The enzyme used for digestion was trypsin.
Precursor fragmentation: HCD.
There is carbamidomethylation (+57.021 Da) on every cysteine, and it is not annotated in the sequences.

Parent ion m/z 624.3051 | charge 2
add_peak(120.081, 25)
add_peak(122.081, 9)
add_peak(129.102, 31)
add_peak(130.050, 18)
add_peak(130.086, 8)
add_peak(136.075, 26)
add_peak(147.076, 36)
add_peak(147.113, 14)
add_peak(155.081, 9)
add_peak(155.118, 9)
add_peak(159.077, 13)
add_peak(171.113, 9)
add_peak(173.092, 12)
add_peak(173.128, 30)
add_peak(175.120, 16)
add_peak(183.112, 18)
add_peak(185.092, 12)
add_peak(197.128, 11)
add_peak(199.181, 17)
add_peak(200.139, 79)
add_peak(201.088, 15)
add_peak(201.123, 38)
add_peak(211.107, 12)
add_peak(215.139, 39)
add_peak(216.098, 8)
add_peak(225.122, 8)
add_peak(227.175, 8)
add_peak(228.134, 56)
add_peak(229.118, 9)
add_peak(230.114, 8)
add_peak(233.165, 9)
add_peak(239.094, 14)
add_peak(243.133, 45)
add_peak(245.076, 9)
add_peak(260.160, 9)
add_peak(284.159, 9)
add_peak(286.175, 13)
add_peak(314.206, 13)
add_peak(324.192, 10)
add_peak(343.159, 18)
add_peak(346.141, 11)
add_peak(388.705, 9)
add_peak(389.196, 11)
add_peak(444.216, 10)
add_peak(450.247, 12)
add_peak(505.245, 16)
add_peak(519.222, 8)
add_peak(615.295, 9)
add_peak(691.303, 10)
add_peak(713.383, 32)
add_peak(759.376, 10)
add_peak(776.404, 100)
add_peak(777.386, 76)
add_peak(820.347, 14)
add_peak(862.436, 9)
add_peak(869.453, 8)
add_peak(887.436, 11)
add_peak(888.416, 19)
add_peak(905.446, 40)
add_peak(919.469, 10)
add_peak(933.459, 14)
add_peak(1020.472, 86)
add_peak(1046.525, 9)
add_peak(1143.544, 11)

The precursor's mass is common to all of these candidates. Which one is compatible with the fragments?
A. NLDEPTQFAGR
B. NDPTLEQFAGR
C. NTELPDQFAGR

NLDEPTQFAGR, candidate A.

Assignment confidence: 0.99
Interpreted peaks: y7 = 776.404, y9 = 1020.472, a2 = 200.139, b2 = 228.134, y8 = 905.446, Imm-F = 120.081, y8-NH3 = 888.416, b3 = 343.159, y1 = 175.120, b2-NH3 = 211.107, y4 = 450.247, y8-H2O = 887.436, y7-NH3 = 759.376, parent-H2O 2+ = 615.295, y7 2+ = 388.705